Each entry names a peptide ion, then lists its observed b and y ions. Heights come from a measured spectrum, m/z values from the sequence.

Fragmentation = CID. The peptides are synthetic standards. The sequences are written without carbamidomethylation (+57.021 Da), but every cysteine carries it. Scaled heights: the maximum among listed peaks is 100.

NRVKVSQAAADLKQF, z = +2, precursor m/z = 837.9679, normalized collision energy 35
271.1513 (int. 3) b2
294.1448 (int. 6) y2
370.2197 (int. 10) b3
406.7405 (int. 1) b7^2
422.2398 (int. 10) y3
432.2347 (int. 1) y8^2
442.2591 (int. 2) b8^2
477.7776 (int. 1) b9^2
496.2640 (int. 2) y9^2
498.3147 (int. 8) b4
513.2961 (int. 3) b10^2
535.3239 (int. 28) y4
570.8096 (int. 16) b11^2
589.3142 (int. 1) y11^2
597.3831 (int. 11) b5
627.3517 (int. 11) b12^2
650.3508 (int. 6) y5
653.3617 (int. 2) y12^2
684.4152 (int. 4) b6
691.3992 (int. 69) b13^2
702.8959 (int. 1) y13^2
721.3879 (int. 7) y6
755.4285 (int. 100) b14^2
780.9465 (int. 4) y14^2
792.4250 (int. 7) y7
812.4737 (int. 9) b7
863.4622 (int. 3) y8
883.5108 (int. 13) b8
954.5479 (int. 16) b9
991.5208 (int. 1) y9
1025.5851 (int. 20) b10
1078.5527 (int. 12) y10
1140.6119 (int. 84) b11
1177.6212 (int. 4) y11
1253.6960 (int. 25) b12
1305.7162 (int. 2) y12
1381.7910 (int. 20) b13
1404.7845 (int. 2) y13

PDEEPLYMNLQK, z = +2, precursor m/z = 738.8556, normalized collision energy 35
213.0870 (int. 3) b2
275.1714 (int. 1) y2
342.1296 (int. 8) b3
388.2554 (int. 2) y3
471.1722 (int. 38) b4
502.2984 (int. 9) y4
503.7731 (int. 4) y8^2
568.2249 (int. 2) b5
568.2944 (int. 2) y9^2
633.3389 (int. 15) y5
681.3090 (int. 8) b6
690.3292 (int. 1) y11^2
796.4022 (int. 14) y6
844.3723 (int. 10) b7
909.4863 (int. 4) y7
975.4128 (int. 5) b8
1006.5390 (int. 100) y8
1089.4557 (int. 2) b9
1135.5817 (int. 10) y9
1202.5398 (int. 2) b10
1264.6241 (int. 10) y10
1330.5984 (int. 4) b11
1379.6511 (int. 3) y11

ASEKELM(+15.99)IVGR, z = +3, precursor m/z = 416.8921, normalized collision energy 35
159.0764 (int. 17) b2
166.1080 (int. 2) y3^2
175.1190 (int. 1) y1
208.6106 (int. 1) b4^2
222.6501 (int. 4) y4^2
232.1404 (int. 24) y2
288.1190 (int. 2) b3
296.1678 (int. 15) y5^2
329.6740 (int. 2) b6^2
331.2088 (int. 50) y3
352.7098 (int. 4) y6^2
403.1917 (int. 55) b7^2
444.2929 (int. 72) y4
459.7337 (int. 15) b8^2
481.2786 (int. 19) y8^2
509.2679 (int. 11) b9^2
537.7786 (int. 13) b10^2
545.7999 (int. 100) y9^2
589.3159 (int. 37) y10^2
591.3283 (int. 5) y5
658.3406 (int. 10) b6
704.4124 (int. 1) y6
805.3760 (int. 15) b7
833.4550 (int. 1) y7
918.4601 (int. 5) b8

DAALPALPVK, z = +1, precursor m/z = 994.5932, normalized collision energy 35
343.2340 (int. 29) y3
371.1925 (int. 8) b4
456.3181 (int. 11) y4
468.2453 (int. 5) b5
527.3552 (int. 3) y5
539.2824 (int. 26) b6
624.4079 (int. 100) y6
652.3665 (int. 38) b7
737.4920 (int. 14) y7
749.4192 (int. 5) b8
808.5291 (int. 7) y8
848.4876 (int. 13) b9
879.5662 (int. 52) y9

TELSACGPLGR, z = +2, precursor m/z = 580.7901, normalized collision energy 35
175.1190 (int. 1) y1
231.0975 (int. 54) b2
232.1404 (int. 19) y2
330.1683 (int. 1) y6^2
344.1816 (int. 27) b3
345.2245 (int. 3) y3
365.6869 (int. 3) y7^2
431.2137 (int. 15) b4
442.2773 (int. 25) y4
465.7449 (int. 93) y9^2
499.2987 (int. 66) y5
502.2508 (int. 17) b5
530.2662 (int. 2) y10^2
659.3293 (int. 74) y6
662.2814 (int. 20) b6
719.3029 (int. 8) b7
730.3665 (int. 50) y7
816.3557 (int. 1) b8
817.3985 (int. 100) y8
929.4397 (int. 19) b9
930.4825 (int. 87) y9
986.4612 (int. 4) b10

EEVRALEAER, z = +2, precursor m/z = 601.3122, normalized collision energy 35
175.1190 (int. 4) y1
259.0925 (int. 1) b2
293.1532 (int. 1) b5^2
304.1616 (int. 1) y2
309.1663 (int. 1) y5^2
358.1609 (int. 1) b3
375.1987 (int. 14) y3
414.2165 (int. 1) b7^2
422.7354 (int. 1) y7^2
449.7351 (int. 1) b8^2
472.2696 (int. 100) y8^2
504.2412 (int. 4) y4
514.2563 (int. 3) b9^2
514.2620 (int. 3) b4
536.7909 (int. 17) y9^2
585.2991 (int. 1) b5
617.3253 (int. 4) y5
688.3624 (int. 12) y6
698.3832 (int. 4) b6
827.4258 (int. 19) b7
844.4636 (int. 1) y7
898.4629 (int. 4) b8
943.5320 (int. 1) y8
1027.5055 (int. 19) b9
1072.5746 (int. 1) y9

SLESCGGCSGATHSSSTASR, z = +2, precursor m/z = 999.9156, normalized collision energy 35
330.1660 (int. 1) b3
333.1881 (int. 4) y3
417.1980 (int. 1) b4
434.2358 (int. 8) y4
521.2678 (int. 13) y5
531.2521 (int. 1) y11^2
577.2286 (int. 2) b5
608.2998 (int. 37) y6
634.2501 (int. 2) b6
652.7534 (int. 1) b13^2
654.7835 (int. 2) y13^2
691.2715 (int. 3) b7
695.3318 (int. 83) y7
696.2693 (int. 20) b14^2
711.8049 (int. 16) y15^2
783.3014 (int. 7) b16^2
791.8203 (int. 25) y16^2
832.3907 (int. 80) y8
835.3363 (int. 100) y17^2
851.3022 (int. 5) b8
899.8576 (int. 50) y18^2
933.4385 (int. 72) y9
938.3342 (int. 5) b9
956.3996 (int. 3) y19^2
1004.4756 (int. 5) y10
1061.4971 (int. 42) y11
1066.3928 (int. 6) b11
1148.5291 (int. 43) y12
1167.4406 (int. 7) b12
1304.4994 (int. 37) b13
1308.5597 (int. 18) y13
1365.5812 (int. 20) y14
1391.5315 (int. 26) b14
1422.6027 (int. 38) y15
1478.5635 (int. 11) b15
1565.5955 (int. 5) b16
1582.6333 (int. 8) y16
1666.6432 (int. 7) b17
1669.6653 (int. 6) y17
1737.6803 (int. 7) b18
1798.7079 (int. 2) y18
1824.7123 (int. 5) b19

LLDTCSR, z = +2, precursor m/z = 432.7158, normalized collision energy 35
175.1190 (int. 1) y1
227.1754 (int. 26) b2
262.1183 (int. 2) y4^2
262.1510 (int. 2) y2
319.6318 (int. 1) y5^2
342.2024 (int. 6) b3
376.1738 (int. 2) y6^2
422.1816 (int. 3) y3
443.2500 (int. 1) b4
523.2293 (int. 9) y4
603.2807 (int. 1) b5
638.2562 (int. 100) y5
690.3127 (int. 1) b6
751.3403 (int. 6) y6

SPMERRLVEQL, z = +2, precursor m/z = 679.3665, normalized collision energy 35
260.1605 (int. 4) y2
316.1326 (int. 4) b3
379.1923 (int. 6) b6^2
379.2320 (int. 6) y6^2
389.2031 (int. 2) y3
445.1751 (int. 12) b4
457.2825 (int. 95) y7^2
485.2686 (int. 13) b8^2
488.2715 (int. 4) y4
549.7899 (int. 100) b9^2
587.3240 (int. 15) y9^2
601.2762 (int. 10) b5
601.3555 (int. 10) y5
613.8192 (int. 64) b10^2
635.8505 (int. 8) y10^2
757.3774 (int. 15) b6
757.4567 (int. 15) y6
870.4614 (int. 2) b7
913.5578 (int. 18) y7
969.5298 (int. 1) b8
1042.6003 (int. 1) y8
1098.5724 (int. 1) b9
1226.6310 (int. 1) b10

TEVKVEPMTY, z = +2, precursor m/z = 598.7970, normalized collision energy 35
182.0812 (int. 9) y1
231.0975 (int. 18) b2
279.1683 (int. 1) b5^2
283.1288 (int. 33) y2
330.1660 (int. 10) b3
343.6896 (int. 1) b6^2
392.2160 (int. 1) b7^2
414.1693 (int. 2) y3
434.2177 (int. 1) y7^2
457.7362 (int. 8) b8^2
458.2609 (int. 8) b4
483.7519 (int. 1) y8^2
508.2601 (int. 95) b9^2
511.2221 (int. 88) y4
548.2732 (int. 1) y9^2
557.3293 (int. 11) b5
640.2647 (int. 7) y5
686.3719 (int. 100) b6
739.3331 (int. 4) y6
783.4247 (int. 2) b7
867.4280 (int. 11) y7
914.4652 (int. 61) b8
966.4965 (int. 32) y8
1015.5129 (int. 32) b9
1095.5391 (int. 1) y9